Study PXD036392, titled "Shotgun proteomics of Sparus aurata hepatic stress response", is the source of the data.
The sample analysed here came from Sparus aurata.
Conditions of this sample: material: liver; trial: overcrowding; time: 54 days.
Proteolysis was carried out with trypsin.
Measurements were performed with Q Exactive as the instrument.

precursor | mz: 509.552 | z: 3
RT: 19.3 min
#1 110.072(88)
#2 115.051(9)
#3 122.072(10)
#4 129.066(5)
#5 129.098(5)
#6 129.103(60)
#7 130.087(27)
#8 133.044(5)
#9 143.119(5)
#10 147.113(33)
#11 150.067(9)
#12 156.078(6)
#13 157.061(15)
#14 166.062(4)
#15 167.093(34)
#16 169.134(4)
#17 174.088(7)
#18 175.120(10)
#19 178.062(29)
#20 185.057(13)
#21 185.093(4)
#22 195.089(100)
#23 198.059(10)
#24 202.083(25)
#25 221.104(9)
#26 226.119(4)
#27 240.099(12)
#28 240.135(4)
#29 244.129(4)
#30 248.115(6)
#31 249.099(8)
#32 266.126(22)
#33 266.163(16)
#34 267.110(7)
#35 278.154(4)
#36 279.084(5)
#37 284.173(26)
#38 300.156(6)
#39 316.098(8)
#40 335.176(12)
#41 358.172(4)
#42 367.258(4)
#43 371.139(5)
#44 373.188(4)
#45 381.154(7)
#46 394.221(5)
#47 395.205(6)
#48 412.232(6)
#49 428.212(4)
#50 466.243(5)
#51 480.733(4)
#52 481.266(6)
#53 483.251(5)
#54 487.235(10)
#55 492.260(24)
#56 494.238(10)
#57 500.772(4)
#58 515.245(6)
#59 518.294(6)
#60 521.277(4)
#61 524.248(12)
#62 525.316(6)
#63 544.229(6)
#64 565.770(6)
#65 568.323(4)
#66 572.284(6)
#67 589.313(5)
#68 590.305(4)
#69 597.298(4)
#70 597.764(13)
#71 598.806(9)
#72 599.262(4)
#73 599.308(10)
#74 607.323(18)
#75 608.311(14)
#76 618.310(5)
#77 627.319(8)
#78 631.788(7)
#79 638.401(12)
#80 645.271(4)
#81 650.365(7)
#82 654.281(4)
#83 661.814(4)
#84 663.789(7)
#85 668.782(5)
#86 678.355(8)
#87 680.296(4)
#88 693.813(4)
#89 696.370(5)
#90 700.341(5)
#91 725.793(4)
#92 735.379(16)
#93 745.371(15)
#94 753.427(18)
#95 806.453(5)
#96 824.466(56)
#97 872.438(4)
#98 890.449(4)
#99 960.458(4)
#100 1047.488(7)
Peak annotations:
mz,ion
110.072,Imm-H
129.103,y1-H2O
147.113,y1
130.087,y1-NH3
202.083,b2
745.371,y7
608.311,y6
597.764,y11^2
185.057,b2-NH3
524.248,y10^2
335.176,y3
316.098,b3-NH3
174.088,a2
1047.488,y10
565.770,y11-CH4SO^2
515.245,y10-H2O^2
278.154,y2
480.733,y9^2
960.458,y9
590.305,y6-H2O
521.277,y5
428.212,y8-H2O^2
373.188,y7^2
244.129,internal-SVG
226.119,internal-SVG-H2O
654.281,y12-H2O^2
Best hit: SNMM(ox)SSQHSSVGMK
Match probability: 98%
Mods: oxidation on M4 | Monoisotopic mass: 1525.6323 Da | Intensity explained: 34% | Backbone bonds with an ion: 10 of 13 | Taxon: Sparus aurata | Neutral mass: 1525.634 Da